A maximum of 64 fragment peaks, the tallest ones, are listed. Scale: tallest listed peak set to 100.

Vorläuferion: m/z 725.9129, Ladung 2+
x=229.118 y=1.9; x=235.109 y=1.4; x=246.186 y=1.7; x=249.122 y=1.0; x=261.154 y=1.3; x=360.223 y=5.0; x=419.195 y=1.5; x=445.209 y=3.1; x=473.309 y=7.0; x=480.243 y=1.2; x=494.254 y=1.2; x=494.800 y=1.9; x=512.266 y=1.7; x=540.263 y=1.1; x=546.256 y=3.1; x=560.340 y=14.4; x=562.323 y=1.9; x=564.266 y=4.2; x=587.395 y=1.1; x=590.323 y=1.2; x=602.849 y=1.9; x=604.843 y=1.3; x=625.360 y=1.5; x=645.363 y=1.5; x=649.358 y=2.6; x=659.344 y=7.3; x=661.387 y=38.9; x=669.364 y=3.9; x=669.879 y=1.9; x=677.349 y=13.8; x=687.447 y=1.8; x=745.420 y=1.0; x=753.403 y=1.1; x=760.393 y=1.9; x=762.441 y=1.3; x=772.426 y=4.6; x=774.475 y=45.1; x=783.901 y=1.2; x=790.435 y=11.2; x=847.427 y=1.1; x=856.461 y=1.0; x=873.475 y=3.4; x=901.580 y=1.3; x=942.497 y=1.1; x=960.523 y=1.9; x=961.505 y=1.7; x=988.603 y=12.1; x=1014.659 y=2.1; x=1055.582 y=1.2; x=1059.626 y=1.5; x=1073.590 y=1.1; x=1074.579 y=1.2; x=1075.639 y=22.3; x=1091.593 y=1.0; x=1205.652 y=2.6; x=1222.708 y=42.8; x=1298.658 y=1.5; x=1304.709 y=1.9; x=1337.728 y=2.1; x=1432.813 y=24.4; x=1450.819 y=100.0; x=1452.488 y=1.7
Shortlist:
#1 IDFSK(+86.04)LTSLNVK, good
Molecular formula: C66H111N15O21; Error: +2.3 ppm; Matched intensity: 84%; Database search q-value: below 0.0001; Measured neutral mass: 1449.811 Da; Residues whose order the peaks leave open: none
Fragment annotation:
x=229.118 y=1.9 = b2; x=235.109 y=1.4 = int(FS); x=246.186 y=1.7 = y2; x=249.122 y=1.0 = ?; x=261.154 y=1.3 = ?; x=360.223 y=5.0 = y3; x=419.195 y=1.5 = ?; x=445.209 y=3.1 = b4-18; x=473.309 y=7.0 = y4; x=480.243 y=1.2 = ?; x=494.254 y=1.2 = ?; x=494.800 y=1.9 = y8^2+; x=512.266 y=1.7 = ?; x=540.263 y=1.1 = ?; x=546.256 y=3.1 = ?; x=560.340 y=14.4 = y5; x=562.323 y=1.9 = int(FSK(+86.04)L); x=564.266 y=4.2 = int(DFSK(+86.04)); x=587.395 y=1.1 = ?; x=590.323 y=1.2 = ?; x=602.849 y=1.9 = y10-18^2+; x=604.843 y=1.3 = ?; x=625.360 y=1.5 = ?; x=645.363 y=1.5 = ?; x=649.358 y=2.6 = a5; x=659.344 y=7.3 = b5-18; x=661.387 y=38.9 = y6; x=669.364 y=3.9 = y11^2+; x=669.879 y=1.9 = ?; x=677.349 y=13.8 = b5; x=687.447 y=1.8 = ?; x=745.420 y=1.0 = ?; x=753.403 y=1.1 = ?; x=760.393 y=1.9 = ?; x=762.441 y=1.3 = a6; x=772.426 y=4.6 = b6-18; x=774.475 y=45.1 = y7; x=783.901 y=1.2 = ?; x=790.435 y=11.2 = b6; x=847.427 y=1.1 = ?; x=856.461 y=1.0 = ?; x=873.475 y=3.4 = b7-18; x=901.580 y=1.3 = ?; x=942.497 y=1.1 = ?; x=960.523 y=1.9 = ?; x=961.505 y=1.7 = ?; x=988.603 y=12.1 = y8; x=1014.659 y=2.1 = ?; x=1055.582 y=1.2 = ?; x=1059.626 y=1.5 = ?; x=1073.590 y=1.1 = b9-18; x=1074.579 y=1.2 = b9-17; x=1075.639 y=22.3 = y9; x=1091.593 y=1.0 = b9; x=1205.652 y=2.6 = b10; x=1222.708 y=42.8 = y10; x=1298.658 y=1.5 = ?; x=1304.709 y=1.9 = b11; x=1337.728 y=2.1 = y11; x=1432.813 y=24.4 = ?; x=1450.819 y=100.0 = p; x=1452.488 y=1.7 = ?

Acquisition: The material is from Mus musculus. Sample details: material: kidney. Peptides were produced with trypsin as the protease. The mass spectrometer was timsTOF Pro. Note that fragments of known charge are reported as if singly charged.